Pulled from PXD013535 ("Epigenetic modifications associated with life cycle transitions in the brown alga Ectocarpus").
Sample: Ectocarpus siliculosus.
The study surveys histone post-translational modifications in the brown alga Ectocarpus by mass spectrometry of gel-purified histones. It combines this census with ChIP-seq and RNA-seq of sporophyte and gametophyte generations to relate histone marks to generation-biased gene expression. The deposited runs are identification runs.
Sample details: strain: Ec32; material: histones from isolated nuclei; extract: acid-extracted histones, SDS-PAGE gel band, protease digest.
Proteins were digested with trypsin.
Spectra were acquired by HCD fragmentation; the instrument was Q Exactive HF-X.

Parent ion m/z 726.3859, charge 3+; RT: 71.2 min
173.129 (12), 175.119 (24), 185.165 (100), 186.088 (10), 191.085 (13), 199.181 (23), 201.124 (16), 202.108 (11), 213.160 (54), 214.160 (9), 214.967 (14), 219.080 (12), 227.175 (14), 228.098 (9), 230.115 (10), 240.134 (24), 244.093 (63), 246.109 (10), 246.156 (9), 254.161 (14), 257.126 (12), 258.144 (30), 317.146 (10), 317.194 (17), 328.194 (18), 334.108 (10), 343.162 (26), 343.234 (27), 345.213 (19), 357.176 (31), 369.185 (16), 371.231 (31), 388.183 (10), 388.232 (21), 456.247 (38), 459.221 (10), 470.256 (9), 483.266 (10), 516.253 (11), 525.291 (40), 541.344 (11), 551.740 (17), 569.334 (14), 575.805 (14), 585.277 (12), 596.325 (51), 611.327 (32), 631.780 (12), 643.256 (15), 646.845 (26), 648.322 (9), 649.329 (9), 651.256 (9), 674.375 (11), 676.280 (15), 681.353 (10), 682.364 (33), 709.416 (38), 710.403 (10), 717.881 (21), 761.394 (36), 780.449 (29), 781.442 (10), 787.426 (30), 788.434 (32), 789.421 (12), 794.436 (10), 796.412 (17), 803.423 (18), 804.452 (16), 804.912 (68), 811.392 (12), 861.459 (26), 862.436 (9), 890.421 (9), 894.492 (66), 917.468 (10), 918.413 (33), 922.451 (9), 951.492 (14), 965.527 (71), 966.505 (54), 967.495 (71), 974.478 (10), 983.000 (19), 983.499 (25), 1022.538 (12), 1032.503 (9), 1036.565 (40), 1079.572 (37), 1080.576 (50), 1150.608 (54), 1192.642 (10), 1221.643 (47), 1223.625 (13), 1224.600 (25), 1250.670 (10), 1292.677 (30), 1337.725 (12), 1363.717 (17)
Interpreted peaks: 175.12: y1 | 246.16: y2 | 317.19: y3 | 388.23: y4 | 525.29: y5 | 596.33: y6 | 709.42: y7 | 780.45: y8 | 894.49: y9 | 965.53: y10 | 483.27: y10++ | 1036.57: y11 | 1150.61: y12 | 575.81: y12++ | 1221.64: y13 | 611.33: y13++ | 1292.68: y14 | 646.85: y14++ | 1363.72: y15 | 682.36: y15++ | 717.88: y16++ | 761.39: y17++ | 804.91: y18++ | 861.46: y19++ | 983.00: y21++ | 213.16: b2 | 456.25: b4 | 569.33: b5 | 966.51: b21++ | 974.48: y21-NH3++ | 796.41: b8-H2O | 185.17: a2 | 173.13: LS-CO internal | 186.09: AN internal | 201.12: LS internal | 228.10: SSA-H2O internal | 230.12: SAA internal | 244.09: DQ internal | 246.11: SSA internal | 257.13: AAN internal | 317.15: SSAA internal | 343.16: VDQ internal | 357.18: DQL internal | 983.50: y21++ isotope
Candidate: LVDQLSSAAAANAANALAHAAAR
Confidence in the match: very high
Also possible: none
Modifications: none
Molecular formula: C91H153N31O31
Backbone bonds with an ion: 20 of 22
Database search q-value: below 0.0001
Observed mass: 2176.136 Da